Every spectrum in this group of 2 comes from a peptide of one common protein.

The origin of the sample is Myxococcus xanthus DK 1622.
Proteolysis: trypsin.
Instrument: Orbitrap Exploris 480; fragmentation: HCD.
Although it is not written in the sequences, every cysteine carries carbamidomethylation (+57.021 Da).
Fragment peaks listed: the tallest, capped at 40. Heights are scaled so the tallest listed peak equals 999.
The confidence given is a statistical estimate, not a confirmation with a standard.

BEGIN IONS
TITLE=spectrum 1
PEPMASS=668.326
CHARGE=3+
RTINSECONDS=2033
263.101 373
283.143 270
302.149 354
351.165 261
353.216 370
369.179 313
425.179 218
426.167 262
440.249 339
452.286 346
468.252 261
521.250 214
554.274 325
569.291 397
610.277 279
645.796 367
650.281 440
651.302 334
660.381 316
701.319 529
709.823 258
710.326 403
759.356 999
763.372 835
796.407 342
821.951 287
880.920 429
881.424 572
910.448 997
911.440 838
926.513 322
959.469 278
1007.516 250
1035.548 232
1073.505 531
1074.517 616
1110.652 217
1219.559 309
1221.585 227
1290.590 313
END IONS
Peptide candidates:
  ELSGVVQAMEYLEHQNR [firm]
Labelled peaks: {"369.179": "b4-H2O", "468.252": "b5-H2O", "554.274": "y4", "610.277": "y9++", "645.796": "y10++", "701.319": "y11-NH3++", "709.823": "y11++", "710.326": "y11++ isotope", "759.356": "y12++", "796.407": "y6", "880.920": "y15++", "881.424": "y15++ isotope", "959.469": "y7", "1219.559": "y9", "1290.590": "y10"}

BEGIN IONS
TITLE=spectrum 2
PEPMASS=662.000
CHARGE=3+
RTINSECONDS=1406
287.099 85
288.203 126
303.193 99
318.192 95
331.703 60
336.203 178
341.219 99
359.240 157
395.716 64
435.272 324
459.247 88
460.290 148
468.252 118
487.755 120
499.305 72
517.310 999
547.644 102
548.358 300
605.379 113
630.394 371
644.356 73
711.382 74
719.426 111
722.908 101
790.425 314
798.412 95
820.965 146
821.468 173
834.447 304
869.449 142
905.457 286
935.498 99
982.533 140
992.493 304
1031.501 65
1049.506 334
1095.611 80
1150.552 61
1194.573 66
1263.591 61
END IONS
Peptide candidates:
  HVVVLGGGDTGSDCLGTALR [firm]
Labelled peaks: {"287.099": "int GGGD", "288.203": "y2", "303.193": "b6++", "318.192": "b3-H2O", "331.703": "b7++", "336.203": "b3", "359.240": "y3", "395.716": "y7++", "435.272": "b4", "459.247": "b10-H2O++", "460.290": "y4", "468.252": "b10++", "487.755": "b11-H2O++", "499.305": "y5-H2O", "517.310": "y5", "548.358": "b5", "605.379": "b6", "630.394": "y6", "719.426": "b8", "790.425": "y7", "834.447": "b9", "905.457": "y8", "935.498": "b10", "992.493": "y9", "1031.501": "y10-H2O", "1049.506": "y10", "1150.552": "y11", "1194.573": "b13"}

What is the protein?
Glutamate synthase, small subunit (MXAN_3918, Q1D5H5).

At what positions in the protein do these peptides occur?
ELSGVVQAMEYLEHQNR (250-266), HVVVLGGGDTGSDCLGTALR (284-303).

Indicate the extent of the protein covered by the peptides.
37/486 residues (8%).